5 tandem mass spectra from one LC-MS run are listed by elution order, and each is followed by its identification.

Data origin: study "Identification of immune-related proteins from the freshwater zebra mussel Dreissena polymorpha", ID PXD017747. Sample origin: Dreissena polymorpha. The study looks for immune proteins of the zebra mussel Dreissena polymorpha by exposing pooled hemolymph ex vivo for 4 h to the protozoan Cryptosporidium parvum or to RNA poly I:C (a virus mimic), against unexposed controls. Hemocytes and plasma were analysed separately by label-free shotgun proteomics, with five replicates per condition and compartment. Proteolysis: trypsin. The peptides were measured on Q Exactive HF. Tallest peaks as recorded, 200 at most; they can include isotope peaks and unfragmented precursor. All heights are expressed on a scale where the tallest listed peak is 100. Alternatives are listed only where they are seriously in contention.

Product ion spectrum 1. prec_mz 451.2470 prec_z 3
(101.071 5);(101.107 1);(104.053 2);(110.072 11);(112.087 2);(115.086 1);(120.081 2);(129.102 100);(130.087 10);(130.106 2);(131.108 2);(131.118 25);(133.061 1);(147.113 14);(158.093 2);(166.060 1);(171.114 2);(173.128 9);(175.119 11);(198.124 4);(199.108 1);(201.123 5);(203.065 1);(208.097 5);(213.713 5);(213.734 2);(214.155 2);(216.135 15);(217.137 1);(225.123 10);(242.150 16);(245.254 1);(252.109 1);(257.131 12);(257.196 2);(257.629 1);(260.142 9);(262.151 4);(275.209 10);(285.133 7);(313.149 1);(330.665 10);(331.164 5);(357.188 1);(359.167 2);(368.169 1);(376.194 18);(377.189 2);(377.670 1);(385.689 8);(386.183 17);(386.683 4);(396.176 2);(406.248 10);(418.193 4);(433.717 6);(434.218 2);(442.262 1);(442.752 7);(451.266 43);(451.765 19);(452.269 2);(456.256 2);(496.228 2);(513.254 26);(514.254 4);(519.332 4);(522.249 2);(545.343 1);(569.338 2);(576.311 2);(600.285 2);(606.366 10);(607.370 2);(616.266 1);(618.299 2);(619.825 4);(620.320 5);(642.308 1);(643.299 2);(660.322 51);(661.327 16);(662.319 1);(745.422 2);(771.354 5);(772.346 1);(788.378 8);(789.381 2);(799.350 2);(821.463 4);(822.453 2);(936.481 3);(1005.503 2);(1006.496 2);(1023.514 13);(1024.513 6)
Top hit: ISKSDSQSLMKK
Posterior probability: 0.99
Alternatives: none in contention
Modified residues: none
Chemical formula: C56H102N16O20S
Calculated monoisotopic mass: 1350.7177 Da
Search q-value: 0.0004
Species: Dreissena polymorpha
Assignments: 101.071: imm Q; 101.107: imm K; 104.053: imm M; 129.102: y1-H2O; 130.087: y1-NH3; 130.106: y1-H2O iso1; 147.113: y1; 173.128: a2; 201.123: b2; 257.196: y2-H2O; 257.629: b5-NH3 2+; 275.209: y2; 406.248: y3; 519.332: y4; 576.311: y10 2+; 606.366: y5; 607.370: y5 iso1; 619.825: y11 2+; 821.463: y7; 936.481: y8; 1005.503: y9-H2O; 1023.514: y9; 1024.513: y9 iso1

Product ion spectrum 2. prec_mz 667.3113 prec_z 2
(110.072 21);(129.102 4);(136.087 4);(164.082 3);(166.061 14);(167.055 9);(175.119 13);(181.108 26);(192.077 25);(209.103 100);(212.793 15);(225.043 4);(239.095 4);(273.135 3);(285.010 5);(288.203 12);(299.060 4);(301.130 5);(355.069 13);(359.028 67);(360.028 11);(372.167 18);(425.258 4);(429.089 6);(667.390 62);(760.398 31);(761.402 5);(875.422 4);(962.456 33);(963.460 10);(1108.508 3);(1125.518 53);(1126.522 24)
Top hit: AHYSDGTQGEIR
Posterior probability: 0.99
Alternatives: none in contention
Modified residues: none
Chemical formula: C55H84N18O21
Calculated monoisotopic mass: 1332.6058 Da
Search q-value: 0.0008
Species: Dreissena polymorpha
Assignments: 110.072: imm H; 175.119: y1; 181.108: a2; 209.103: b2; 273.135: int HY-CO; 288.203: y2; 301.130: int HY; 372.167: b3; 760.398: y7; 761.402: y7 iso1; 875.422: y8; 962.456: y9; 963.460: y9 iso1; 1125.518: y10; 1126.522: y10 iso1

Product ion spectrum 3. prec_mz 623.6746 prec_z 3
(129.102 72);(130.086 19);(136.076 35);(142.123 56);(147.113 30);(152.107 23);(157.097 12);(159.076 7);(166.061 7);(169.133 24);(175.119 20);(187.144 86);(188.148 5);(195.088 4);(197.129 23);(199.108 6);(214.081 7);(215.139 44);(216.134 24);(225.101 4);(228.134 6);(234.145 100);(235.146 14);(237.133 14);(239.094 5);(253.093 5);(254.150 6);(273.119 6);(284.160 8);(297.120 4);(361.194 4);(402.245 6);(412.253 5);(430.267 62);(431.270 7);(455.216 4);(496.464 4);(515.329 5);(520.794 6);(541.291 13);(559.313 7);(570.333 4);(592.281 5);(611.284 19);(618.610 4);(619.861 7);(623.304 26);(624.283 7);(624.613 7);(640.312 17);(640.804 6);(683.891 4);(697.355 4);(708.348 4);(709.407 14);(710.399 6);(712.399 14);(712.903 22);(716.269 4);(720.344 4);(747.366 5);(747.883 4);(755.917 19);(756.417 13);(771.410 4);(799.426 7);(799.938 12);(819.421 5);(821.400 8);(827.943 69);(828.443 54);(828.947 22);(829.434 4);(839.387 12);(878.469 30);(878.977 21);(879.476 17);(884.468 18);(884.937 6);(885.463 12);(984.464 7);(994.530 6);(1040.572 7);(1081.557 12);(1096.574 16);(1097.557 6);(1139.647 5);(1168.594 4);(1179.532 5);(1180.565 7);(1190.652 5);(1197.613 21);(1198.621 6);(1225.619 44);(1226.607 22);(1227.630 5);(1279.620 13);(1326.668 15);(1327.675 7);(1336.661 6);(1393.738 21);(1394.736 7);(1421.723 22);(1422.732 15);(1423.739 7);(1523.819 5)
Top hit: LTGSSGQVVRPVEEPVSK
Posterior probability: 0.99
Alternatives: none in contention
Modified residues: none
Chemical formula: C80H137N23O28
Calculated monoisotopic mass: 1868.0003 Da
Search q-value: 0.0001
Assignments: 129.102: y1-H2O; 130.086: y1-NH3; 147.113: y1; 159.076: int TG; 187.144: a2; 188.148: a2 iso1; 197.129: b2-H2O; 215.139: b2; 216.134: y2-H2O; 228.134: int QV; 234.145: y2; 235.146: y2 iso1; 254.150: b3-H2O; 273.119: int SGQ; 284.160: int PVS; 412.253: y4-H2O; 430.267: y4; 431.270: y4 iso1; 455.216: int PVEE; 520.794: y9 2+; 541.291: y5-H2O; 559.313: y5; 570.333: y10 2+; 619.861: y11 2+; 683.891: y12 2+; 712.399: y13 2+; 712.903: y13 2+ iso1; 755.917: y14 2+; 756.417: y14 2+ iso1; 799.426: y15 2+; 819.421: y16-NH3 2+; 827.943: y16 2+; 828.443: y16 2+ iso1; 828.947: y16 2+ iso2; 829.434: b9; 878.469: y17 2+; 878.977: y17 2+ iso1; 879.476: y17 2+ iso2; 884.468: y8; 1040.572: y9; 1139.647: y10; 1421.723: b14-H2O; 1422.732: b14-H2O iso1; 1423.739: b14-H2O iso2

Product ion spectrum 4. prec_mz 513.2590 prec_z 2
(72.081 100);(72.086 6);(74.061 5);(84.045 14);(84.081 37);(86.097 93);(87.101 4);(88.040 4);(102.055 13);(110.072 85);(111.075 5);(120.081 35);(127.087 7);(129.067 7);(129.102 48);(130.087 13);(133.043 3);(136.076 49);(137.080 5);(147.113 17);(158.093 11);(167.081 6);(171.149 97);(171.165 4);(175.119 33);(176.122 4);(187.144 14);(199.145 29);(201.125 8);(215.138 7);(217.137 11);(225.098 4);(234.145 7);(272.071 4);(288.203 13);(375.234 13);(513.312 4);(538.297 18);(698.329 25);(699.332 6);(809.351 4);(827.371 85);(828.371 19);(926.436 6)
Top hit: VVEC[+57.0215]YSLR
Posterior probability: 0.99
Alternatives: none in contention
Modified residues: carbamidomethylation on C4
Chemical formula: C44H72N12O14S
Calculated monoisotopic mass: 1024.5012 Da
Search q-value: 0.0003
Species: Dreissena polymorpha
Assignments: 72.081: imm V; 84.045: imm E-H2O; 86.097: imm L/I; 87.101: imm L/I iso1; 102.055: imm E; 133.043: imm C(cam); 136.076: imm Y; 137.080: imm Y iso1; 158.093: y1-NH3; 171.149: a2; 175.119: y1; 176.122: y1 iso1; 199.145: b2; 201.125: int SL; 288.203: y2; 375.234: y3; 538.297: y4; 698.329: y5; 699.332: y5 iso1; 827.371: y6; 828.371: y6 iso1; 926.436: y7

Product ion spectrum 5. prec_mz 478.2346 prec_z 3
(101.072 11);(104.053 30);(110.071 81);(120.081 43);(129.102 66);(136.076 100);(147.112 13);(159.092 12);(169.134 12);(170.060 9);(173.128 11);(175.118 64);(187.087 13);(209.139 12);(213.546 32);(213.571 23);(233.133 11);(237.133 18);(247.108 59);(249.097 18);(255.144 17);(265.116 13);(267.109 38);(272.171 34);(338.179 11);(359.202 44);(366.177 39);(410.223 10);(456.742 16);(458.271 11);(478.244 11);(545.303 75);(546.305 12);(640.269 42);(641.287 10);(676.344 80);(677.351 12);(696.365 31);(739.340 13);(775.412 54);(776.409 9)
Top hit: EYVEHVMSVSPR
Posterior probability: 0.99
Alternatives: none in contention
Modified residues: none
Chemical formula: C62H97N17O20S
Calculated monoisotopic mass: 1431.6816 Da
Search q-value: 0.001
Species: Dreissena polymorpha
Assignments: 104.053: imm M; 110.071: imm H; 136.076: imm Y; 175.118: y1; 209.139: int HV-CO; 237.133: int HV; 249.097: int EH-H2O; 255.144: y2-NH3; 265.116: a2; 267.109: int EH; 272.171: y2; 359.202: y3; 366.177: int VEH; 456.742: y8 2+; 458.271: y4; 545.303: y5; 546.305: y5 iso1; 640.269: b5-H2O; 676.344: y6; 677.351: y6 iso1; 739.340: b6-H2O; 775.412: y7; 776.409: y7 iso1